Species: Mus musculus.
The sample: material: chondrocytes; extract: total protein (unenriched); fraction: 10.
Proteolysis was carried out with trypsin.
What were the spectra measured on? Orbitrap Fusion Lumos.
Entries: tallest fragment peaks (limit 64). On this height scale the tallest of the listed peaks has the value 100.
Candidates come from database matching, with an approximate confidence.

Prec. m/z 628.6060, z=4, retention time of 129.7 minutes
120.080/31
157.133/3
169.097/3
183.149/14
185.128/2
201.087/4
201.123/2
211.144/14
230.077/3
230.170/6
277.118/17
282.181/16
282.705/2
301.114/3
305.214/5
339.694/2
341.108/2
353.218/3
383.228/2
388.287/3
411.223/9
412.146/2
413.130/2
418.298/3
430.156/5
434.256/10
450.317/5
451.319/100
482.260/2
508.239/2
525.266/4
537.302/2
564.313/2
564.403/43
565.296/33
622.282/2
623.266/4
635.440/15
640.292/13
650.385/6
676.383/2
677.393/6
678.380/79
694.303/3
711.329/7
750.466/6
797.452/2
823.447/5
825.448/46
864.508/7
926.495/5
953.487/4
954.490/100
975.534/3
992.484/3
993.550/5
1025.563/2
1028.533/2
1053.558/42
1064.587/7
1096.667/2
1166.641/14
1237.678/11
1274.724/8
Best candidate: [+304.2071]-EMIFEVLAPLAENDAIK[+304.2071] (99%)
PTMs: a TMTpro tag on the N-terminus and a TMTpro tag on K17
Chemical formula: C102[13C]14H189N21[15N]4O33S
Error: -0.1 ppm
Matched intensity: 90%
Bonds covered: 15 of 16
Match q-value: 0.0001
Peak assignments:
m/z 120.080: imm F
m/z 157.133: internal-LA-CO
m/z 169.097: internal-AP
m/z 183.149: internal-PL-CO
m/z 185.128: internal-LA
m/z 201.087: internal-AE
m/z 211.144: internal-PL
m/z 230.077: internal-ND
m/z 277.118: internal-FE
m/z 282.181: internal-LAP
m/z 282.705: y(2)^2
m/z 301.114: internal-NDA
m/z 305.214: cleaved tag
m/z 353.218: internal-APLA
m/z 411.223: internal-PLAE
m/z 430.156: internal-AEND
m/z 434.256: b(1)
m/z 451.319: y(1)
m/z 525.266: internal-PLAEN
m/z 537.302: a(2)
m/z 564.403: y(2)
m/z 565.296: b(2)
m/z 635.440: y(3)
m/z 640.292: internal-PLAEND
m/z 650.385: a(3)
m/z 678.380: b(3)
m/z 750.466: y(4)
m/z 797.452: a(4)
m/z 825.448: b(4)
m/z 864.508: y(5)
m/z 926.495: a(5)
m/z 954.490: b(5)
m/z 975.534: y(6)-H2O
m/z 993.550: y(6)
m/z 1025.563: a(6)
m/z 1053.558: b(6)
m/z 1064.587: y(7)
m/z 1166.641: b(7)
m/z 1237.678: b(8)
m/z 1274.724: y(9)